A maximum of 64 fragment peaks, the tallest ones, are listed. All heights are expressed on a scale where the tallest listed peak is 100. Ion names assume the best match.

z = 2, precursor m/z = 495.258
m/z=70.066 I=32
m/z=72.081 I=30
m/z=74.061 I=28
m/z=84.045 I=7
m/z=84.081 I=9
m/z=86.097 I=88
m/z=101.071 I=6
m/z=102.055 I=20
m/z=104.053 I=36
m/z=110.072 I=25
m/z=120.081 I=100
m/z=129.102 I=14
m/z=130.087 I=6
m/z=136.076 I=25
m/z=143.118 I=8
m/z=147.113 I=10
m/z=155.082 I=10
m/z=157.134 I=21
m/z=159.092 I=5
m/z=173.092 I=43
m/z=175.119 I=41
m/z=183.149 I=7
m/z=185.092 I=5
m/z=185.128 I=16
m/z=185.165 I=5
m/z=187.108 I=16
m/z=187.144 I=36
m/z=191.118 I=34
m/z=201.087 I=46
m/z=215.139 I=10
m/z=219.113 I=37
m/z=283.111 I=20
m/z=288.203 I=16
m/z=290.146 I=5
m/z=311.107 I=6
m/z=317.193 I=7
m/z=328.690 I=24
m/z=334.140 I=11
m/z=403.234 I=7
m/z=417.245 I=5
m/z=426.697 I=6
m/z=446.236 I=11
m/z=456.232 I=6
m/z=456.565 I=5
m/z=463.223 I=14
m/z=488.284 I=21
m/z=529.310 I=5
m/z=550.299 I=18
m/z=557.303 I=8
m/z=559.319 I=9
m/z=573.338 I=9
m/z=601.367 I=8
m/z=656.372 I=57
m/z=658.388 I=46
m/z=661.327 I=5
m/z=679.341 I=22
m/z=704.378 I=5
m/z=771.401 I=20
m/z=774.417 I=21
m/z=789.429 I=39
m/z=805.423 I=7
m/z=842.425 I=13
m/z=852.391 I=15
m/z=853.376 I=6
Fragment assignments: 175.119 y1 | 317.193 y3 | 446.236 y4 | 559.319 y5 | 656.372 y6 | 328.690 y6++ | 771.401 y7 | 219.113 b2 | 334.140 b3 | 191.118 a2 | 70.066 imm. P | 84.045 imm. E-H2O | 86.097 imm. L/I | 102.055 imm. E | 120.081 imm. F
Rank 1: FADPLEAAR (95%)
Theoretical neutral mass: 988.4978 Da
Intensity explained: 40%
Backbone bonds with an ion: 6 of 8
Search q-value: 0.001
Organism: Paracoccus denitrificans
Precursor neutral mass: 988.501 Da
Apparently also in the isolation window: AEMGLAELR [z=2] - 201.087 b2 | 288.203 y2 | 417.245 y3 | 488.284 y4 | 601.367 y5 | 658.388 y6 | 789.429 y7

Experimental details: Sampled organism(s): Paracoccus denitrificans SD1. Experimental condition: material: cells. The digestion used trypsin. Peptides were fragmented with HCD and the spectra were recorded on Orbitrap Exploris 480.